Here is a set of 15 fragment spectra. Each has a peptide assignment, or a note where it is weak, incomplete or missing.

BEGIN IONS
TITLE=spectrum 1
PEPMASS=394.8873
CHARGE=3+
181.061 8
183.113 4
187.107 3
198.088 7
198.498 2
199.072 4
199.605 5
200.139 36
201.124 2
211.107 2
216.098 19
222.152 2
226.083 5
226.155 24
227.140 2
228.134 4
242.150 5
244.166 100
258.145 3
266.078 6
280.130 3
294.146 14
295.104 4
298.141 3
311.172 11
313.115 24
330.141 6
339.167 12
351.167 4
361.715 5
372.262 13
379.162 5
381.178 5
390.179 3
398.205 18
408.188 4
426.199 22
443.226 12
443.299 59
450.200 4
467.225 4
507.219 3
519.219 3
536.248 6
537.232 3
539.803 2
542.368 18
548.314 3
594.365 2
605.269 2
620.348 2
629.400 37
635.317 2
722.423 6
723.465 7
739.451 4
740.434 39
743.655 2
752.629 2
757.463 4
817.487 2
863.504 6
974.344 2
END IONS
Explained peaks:
244.17  y2 +PK
372.26  y3 +K
443.30  y4 +A
222.15  y4^2
542.37  y5 +V
629.40  y6 +S
757.46  y7 +Q
548.31  y10^2 +QN(-nh3)I
216.10  b2 +SQ
313.12  b3 +N(-nh3)
426.20  b4 +I
226.16  y2-H2O
227.14  y2-NH3
739.45  y7-H2O
740.43  y7-NH3
539.80  y10-NH3^2
198.09  b2-H2O
199.07  b2-NH3
295.10  b3-H2O
408.19  b4-H2O
536.25  b5-H2O
537.23  b5-NH3
398.21  a4
183.11  int N(-nh3)I-CO
187.11  int SV
200.14  int AK
211.11  int N(-nh3)I
226.08  int QN(-nh3)
242.15  int IQ
258.15  int SVA
339.17  int QN(-nh3)I
467.23  int QN(-nh3)IQ
Assignment: SQN(-nh3)IQSVAKPK 55%; SQNIQ(-nh3)SVAKPK 15%
The peaks do not settle the modification site.

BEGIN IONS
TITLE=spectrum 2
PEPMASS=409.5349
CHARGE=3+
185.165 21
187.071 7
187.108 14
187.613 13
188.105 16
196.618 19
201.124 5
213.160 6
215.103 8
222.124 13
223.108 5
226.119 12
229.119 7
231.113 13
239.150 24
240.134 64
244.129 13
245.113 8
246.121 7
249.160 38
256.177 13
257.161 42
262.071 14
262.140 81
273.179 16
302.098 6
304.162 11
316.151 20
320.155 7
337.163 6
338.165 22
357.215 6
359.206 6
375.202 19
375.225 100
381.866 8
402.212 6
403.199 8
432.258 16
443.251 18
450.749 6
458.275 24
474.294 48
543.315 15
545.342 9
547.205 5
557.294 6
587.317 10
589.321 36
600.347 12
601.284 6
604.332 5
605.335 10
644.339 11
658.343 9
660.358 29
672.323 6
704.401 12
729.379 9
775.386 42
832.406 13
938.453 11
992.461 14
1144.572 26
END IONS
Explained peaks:
304.16  y2 +ER
432.26  y3 +K
545.34  y4 +L
403.20  parent-H2O^3
Assignment: QFM(ox)EELKER picked at isotope +1 60%

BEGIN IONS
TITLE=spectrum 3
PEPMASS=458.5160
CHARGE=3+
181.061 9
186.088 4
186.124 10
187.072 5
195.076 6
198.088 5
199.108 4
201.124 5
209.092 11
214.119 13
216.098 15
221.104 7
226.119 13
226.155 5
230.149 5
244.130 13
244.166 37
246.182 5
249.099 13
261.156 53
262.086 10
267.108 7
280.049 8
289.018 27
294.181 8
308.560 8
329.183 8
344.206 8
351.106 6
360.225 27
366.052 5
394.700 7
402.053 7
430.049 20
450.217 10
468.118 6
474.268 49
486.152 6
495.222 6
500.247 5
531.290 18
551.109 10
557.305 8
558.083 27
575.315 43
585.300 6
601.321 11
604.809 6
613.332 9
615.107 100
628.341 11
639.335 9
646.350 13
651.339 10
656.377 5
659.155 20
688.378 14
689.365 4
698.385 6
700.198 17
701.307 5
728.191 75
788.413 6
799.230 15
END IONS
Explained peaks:
261.16  y2 +NK
360.23  y3 +V
474.27  y4 +N
575.32  y5 +T
646.35  y6 +A
262.09  b2 +NM(ox)
558.08  b4 +NE(fe)
615.11  b5 +G
728.19  b6 +L
799.23  b7 +A
244.13  y2-NH3
557.31  y5-H2O
628.34  y6-H2O
198.09  b2-CH4SO
551.11  b5-CH4SO
700.20  a6
186.12  int NV-CO
214.12  int NV
216.10  int TN
Assignment: NM(ox)NEGLATNVNK with an iron(III) ion in place of three protons (+52.911 Da) (unlocalised) 90%

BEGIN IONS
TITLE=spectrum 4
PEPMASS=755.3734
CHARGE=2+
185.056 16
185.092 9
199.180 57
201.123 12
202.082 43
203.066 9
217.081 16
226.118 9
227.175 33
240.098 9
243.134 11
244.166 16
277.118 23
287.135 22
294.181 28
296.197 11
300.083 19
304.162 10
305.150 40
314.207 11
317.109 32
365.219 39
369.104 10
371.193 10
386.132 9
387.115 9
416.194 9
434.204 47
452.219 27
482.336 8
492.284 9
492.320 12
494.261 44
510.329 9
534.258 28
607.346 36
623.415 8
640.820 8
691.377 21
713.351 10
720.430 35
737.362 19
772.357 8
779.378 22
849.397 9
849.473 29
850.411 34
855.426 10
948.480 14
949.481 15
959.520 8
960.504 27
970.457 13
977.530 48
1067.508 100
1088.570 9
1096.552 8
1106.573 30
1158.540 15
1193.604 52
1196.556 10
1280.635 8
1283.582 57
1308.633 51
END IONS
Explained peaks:
492.28  y4
855.43  y7 +SEF
970.46  y8 +D
1067.51  y9 +P
534.26  y9^2
1196.56  y10 +E
1283.58  y11 +S
227.18  b2 +LL
314.21  b3 +S
296.20  b3-H2O
199.18  a2
Assignment: LLSEPDSEFLTMK 90%
Chemical formula: C67H108N14O23S

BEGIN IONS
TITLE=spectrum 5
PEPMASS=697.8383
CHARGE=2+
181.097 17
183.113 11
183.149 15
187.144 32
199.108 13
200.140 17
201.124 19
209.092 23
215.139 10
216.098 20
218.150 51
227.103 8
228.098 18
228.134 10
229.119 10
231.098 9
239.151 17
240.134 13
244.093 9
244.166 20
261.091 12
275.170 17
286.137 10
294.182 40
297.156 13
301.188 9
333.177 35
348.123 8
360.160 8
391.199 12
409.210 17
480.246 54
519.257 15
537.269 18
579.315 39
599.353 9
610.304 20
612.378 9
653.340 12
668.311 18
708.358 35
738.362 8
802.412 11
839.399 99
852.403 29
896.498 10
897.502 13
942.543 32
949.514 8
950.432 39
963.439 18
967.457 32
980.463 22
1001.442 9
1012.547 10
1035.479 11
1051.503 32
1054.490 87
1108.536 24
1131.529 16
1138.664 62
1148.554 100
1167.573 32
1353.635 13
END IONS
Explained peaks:
218.15  y2 +AK
333.18  y3 +D
480.25  y4 +F
579.32  y5 +V
708.36  y6 +E
839.40  y7 +M
967.46  y8 +Q
1054.49  y9 +S
1167.57  y10 +L
227.10  b2 +EP
200.14  y2-H2O
201.12  y2-NH3
950.43  y8-NH3
209.09  b2-H2O
409.21  b4-H2O
537.27  b5-H2O
668.31  b6-H2O
199.11  a2
216.10  int SQ
229.12  int EV
261.09  int ME
360.16  int MEV
Assignment: EPLSQMEVFDAK picked at isotope +1 99%
Chemical formula: C61H96N14O21S

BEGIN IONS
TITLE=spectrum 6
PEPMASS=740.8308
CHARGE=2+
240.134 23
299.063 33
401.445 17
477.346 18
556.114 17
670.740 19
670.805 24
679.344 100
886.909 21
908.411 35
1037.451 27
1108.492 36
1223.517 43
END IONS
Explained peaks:
679.34  y5
908.41  y7 +ND
1037.45  y8 +E
1108.49  y9 +A
1223.52  y10 +D
240.13  b2-H2O
Assignment: EKDAENDP(ox)VYER 35%

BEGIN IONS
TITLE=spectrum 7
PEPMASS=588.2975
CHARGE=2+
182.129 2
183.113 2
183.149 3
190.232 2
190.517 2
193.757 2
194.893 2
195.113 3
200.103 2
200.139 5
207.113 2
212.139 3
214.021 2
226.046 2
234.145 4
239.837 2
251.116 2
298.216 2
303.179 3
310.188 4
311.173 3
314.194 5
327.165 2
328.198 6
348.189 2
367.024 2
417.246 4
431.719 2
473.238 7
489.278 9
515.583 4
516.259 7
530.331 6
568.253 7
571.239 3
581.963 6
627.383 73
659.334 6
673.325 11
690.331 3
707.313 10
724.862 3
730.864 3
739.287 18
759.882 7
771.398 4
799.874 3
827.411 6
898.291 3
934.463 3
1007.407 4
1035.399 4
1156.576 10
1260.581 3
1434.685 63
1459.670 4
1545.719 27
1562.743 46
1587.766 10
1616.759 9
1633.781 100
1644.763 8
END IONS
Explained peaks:
234.15  y2 +SK
348.19  y3 +N
659.33  y6 +PVD
516.26  b4
827.41  b7 +PVD
Assignment: LMRDPVDNSK picked at isotope +1 25%

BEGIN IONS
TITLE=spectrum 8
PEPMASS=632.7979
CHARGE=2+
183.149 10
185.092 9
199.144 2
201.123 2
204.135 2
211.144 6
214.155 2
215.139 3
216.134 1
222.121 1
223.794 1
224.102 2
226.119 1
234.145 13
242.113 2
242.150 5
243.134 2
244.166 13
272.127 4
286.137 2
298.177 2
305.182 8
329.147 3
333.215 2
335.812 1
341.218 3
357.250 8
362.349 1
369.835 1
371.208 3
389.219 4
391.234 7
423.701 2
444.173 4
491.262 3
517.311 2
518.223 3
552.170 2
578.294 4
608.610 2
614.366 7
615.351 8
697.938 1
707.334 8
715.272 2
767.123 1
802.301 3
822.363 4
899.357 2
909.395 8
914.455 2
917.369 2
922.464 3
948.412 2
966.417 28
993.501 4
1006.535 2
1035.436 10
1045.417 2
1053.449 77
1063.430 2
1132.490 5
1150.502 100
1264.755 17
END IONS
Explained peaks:
234.15  y2 +SK
305.18  y3 +A
491.26  y4 +W
578.29  y5 +S
707.33  y6 +E
822.36  y7 +D
909.40  y8 +S
966.42  y9 +G
1053.45  y10 +S
1150.50  y11 +P
211.14  b2 +LP
298.18  b3 +S
216.13  y2-H2O
948.41  y9-H2O
1035.44  y10-H2O
518.22  y10-H2O^2
1132.49  y11-H2O
183.15  a2
185.09  int PS
224.10  int PSG-H2O
242.11  int PSG
329.15  int PSGS
444.17  int PSGSD
Assignment: LPSGSDESWASK picked at isotope +1 99%
Chemical formula: C54H82N14O21

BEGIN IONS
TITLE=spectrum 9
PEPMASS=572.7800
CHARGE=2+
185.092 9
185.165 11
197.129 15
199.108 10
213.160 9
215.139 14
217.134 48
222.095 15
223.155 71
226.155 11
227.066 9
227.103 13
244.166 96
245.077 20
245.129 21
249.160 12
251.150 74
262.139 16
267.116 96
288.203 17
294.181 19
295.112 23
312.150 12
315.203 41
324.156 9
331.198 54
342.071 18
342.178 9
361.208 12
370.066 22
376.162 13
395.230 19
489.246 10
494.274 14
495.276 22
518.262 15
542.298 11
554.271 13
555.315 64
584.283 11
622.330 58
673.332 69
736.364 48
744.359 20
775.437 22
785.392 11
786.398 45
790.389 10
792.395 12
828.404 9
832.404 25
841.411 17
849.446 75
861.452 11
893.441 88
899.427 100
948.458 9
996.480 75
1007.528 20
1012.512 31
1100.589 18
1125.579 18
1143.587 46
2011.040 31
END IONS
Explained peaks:
262.14  y2 +DK
361.21  y3 +V
622.33  y5 +NF
736.36  y6 +N
849.45  y7 +I
1012.51  y8 +Y
295.11  b2 +MY
267.12  a2
342.18  int INN
376.16  int NNF
489.25  int INNF
Assignment: MYINNFVDK picked at isotope +1 99%
Chemical formula: C52H78N12O15S

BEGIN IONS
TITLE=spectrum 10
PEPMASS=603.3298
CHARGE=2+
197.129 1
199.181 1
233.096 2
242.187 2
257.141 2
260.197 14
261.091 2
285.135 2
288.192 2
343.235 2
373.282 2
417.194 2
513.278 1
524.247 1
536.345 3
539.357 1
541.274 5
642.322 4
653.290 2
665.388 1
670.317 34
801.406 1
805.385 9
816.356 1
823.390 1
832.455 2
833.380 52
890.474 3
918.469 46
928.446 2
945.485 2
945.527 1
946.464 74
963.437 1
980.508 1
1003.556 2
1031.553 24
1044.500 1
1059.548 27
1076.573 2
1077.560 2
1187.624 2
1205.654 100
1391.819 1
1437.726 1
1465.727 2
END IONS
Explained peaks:
260.20  y2 +IK
373.28  y3 +L
536.35  y4 +Y
665.39  y5 +E
541.27  b4
670.32  b5 +E
833.38  b6 +Y
417.19  b6^2
946.46  b7 +L
1059.55  b8 +I
242.19  y2-H2O
1003.56  y8-H2O
524.25  b4-NH3
653.29  b5-NH3
816.36  b6-NH3
928.45  b7-H2O
513.28  a4
642.32  a5
805.39  a6
918.47  a7
1031.55  a8
1205.65  parent
Assignment: (fo)-RLNEEYLIK 65%

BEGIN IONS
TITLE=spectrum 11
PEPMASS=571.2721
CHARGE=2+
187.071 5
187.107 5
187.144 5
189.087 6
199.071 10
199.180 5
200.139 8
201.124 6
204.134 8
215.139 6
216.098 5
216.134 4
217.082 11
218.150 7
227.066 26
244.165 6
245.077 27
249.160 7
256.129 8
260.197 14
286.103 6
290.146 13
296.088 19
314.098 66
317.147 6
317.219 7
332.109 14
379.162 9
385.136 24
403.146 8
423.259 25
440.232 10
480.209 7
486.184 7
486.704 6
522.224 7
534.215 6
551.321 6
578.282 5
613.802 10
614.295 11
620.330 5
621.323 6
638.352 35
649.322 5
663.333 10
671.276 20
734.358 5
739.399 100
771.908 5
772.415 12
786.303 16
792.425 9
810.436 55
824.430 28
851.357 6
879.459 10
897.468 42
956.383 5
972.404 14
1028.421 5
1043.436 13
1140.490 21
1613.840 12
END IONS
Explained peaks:
260.20  y2 +LK
423.26  y3 +Y
551.32  y4 +Q
638.35  y5 +S
739.40  y6 +T
810.44  y7 +A
897.47  y8 +S
245.08  b2 +(fo)-SE
332.11  b3 +S
403.15  b4 +A
621.32  y5-NH3
792.43  y7-H2O
879.46  y8-H2O
440.23  y8-H2O^2
227.07  b2-H2O
314.10  b3-H2O
385.14  b4-H2O
486.18  b5-H2O
217.08  a2
189.09  int TS
216.10  int SQ
317.15  int TSQ
379.16  int SQY
480.21  int TSQY
Assignment: (fo)-SESATSQYLK 90%
Chemical formula: C48H76N12O20

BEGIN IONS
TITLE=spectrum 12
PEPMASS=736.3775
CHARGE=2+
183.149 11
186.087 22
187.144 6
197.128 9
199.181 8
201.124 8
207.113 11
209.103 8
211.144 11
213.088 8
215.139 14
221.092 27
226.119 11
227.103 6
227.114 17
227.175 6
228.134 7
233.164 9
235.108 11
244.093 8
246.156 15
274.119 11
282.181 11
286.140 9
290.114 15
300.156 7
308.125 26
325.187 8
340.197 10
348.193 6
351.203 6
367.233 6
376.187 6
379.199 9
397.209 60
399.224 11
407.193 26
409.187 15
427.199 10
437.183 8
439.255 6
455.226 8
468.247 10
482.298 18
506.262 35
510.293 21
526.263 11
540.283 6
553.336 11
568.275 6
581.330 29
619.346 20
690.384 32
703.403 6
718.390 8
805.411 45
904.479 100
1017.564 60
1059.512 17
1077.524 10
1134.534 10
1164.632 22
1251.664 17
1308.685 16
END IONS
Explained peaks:
407.19  y3 +D(-h2o)YK
506.26  y4 +V
619.35  y5 +L
690.38  y6 +A
805.41  y7 +D
904.48  y8 +V
1017.56  y9 +I
1164.63  y10 +F
1251.66  y11 +S
1308.69  y12 +G
221.09  b2 +YG
308.13  b3 +S
568.28  b5 +FI
290.11  b3-H2O
437.18  b4-H2O
540.28  a5
207.11  int SF-CO
235.11  int SF
286.14  int VDA
300.16  int DAL
348.19  int SFI
399.22  int IVDA
Assignment: YGSFIVDALVD(-h2o)YK 85%
Chemical formula: C71H102N14O20

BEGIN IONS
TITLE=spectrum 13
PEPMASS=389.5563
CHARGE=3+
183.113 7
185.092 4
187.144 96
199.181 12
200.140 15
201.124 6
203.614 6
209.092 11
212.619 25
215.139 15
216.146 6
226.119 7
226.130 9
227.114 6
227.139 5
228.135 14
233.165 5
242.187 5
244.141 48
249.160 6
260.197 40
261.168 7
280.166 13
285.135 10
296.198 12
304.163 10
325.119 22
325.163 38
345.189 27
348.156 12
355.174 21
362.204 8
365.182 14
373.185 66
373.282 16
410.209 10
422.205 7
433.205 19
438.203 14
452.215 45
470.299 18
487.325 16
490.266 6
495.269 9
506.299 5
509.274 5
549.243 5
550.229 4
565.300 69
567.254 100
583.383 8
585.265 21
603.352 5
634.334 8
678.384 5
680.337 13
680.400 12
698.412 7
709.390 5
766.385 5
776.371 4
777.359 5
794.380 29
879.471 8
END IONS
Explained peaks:
260.20  y2 +LK
373.28  y3 +I
187.14  y3^2
487.33  y4 +N
244.14  b2 +RS
373.19  b3 +E
567.25  b5 +PD(-h2o)
680.34  b6 +L
794.38  b7 +N
242.19  y2-H2O
470.30  y4-NH3
583.38  y5-NH3
680.40  y6-NH3
226.13  b2-H2O
227.11  b2-NH3
355.17  b3-H2O
549.24  b5-H2O
550.23  b5-NH3
776.37  b7-H2O
777.36  b7-NH3
216.15  a2
345.19  a3
766.39  a7
200.14  int LN-CO
228.14  int LN
422.21  int PD(-h2o)LN
Assignment: RSEPD(-h2o)LNILK 85%
Chemical formula: C51H87N15O16

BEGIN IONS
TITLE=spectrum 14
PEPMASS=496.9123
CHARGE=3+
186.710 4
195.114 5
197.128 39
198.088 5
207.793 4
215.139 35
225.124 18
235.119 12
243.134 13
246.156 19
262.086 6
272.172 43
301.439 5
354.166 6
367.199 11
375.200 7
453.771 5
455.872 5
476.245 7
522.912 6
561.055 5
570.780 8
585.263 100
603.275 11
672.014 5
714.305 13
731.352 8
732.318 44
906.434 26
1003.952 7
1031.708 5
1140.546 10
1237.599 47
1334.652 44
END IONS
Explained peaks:
367.20  y3 +GYK
906.43  y8
1140.55  y10 +PH
570.78  y10^2
1237.60  y11 +P
1334.65  y12 +P
Assignment: GPPPPHPQQAN(deam)GYK 55%

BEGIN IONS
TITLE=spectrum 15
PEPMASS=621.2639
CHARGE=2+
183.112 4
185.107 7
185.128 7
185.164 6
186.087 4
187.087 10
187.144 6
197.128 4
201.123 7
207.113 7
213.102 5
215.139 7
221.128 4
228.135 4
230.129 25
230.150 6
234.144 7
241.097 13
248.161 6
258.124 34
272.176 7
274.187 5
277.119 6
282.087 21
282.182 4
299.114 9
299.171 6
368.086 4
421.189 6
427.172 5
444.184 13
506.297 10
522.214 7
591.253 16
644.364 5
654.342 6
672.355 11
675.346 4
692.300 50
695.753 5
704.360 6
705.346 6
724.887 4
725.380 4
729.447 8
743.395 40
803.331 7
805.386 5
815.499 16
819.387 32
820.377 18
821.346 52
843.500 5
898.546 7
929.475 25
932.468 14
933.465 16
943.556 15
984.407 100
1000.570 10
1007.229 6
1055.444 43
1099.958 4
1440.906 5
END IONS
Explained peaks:
444.18  y4
591.25  y5 +F
692.30  y6 +T
821.35  y7 +E
984.41  y8 +Y
1055.44  y9 +A
258.12  b2 +WA
421.19  b3 +Y
803.33  y7-H2O
230.13  a2
Assignment: WAYETFGD(-h2o)DR 45%; WAYETFGDD(-h2o)R 45%
The peaks do not settle the modification site.

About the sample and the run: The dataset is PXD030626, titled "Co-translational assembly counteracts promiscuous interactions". Sample: Saccharomyces cerevisiae. The study asks whether structural motifs in yeast nucleoporins drive co-translational assembly of nuclear pore subcomplexes. Quantitative mass spectrometry of StrepII-tagged Nsp1 pull-downs compared complex composition between Nup57 wild-type and Nup57 mutant strains (alpha-beta domain deletion and CCS1 chimeras with Nup82). Digested with trypsin. Tandem mass spectra were obtained on Orbitrap Fusion Lumos. Processing: isotope clusters collapsed and converted to charge 1; other peaks left as measured.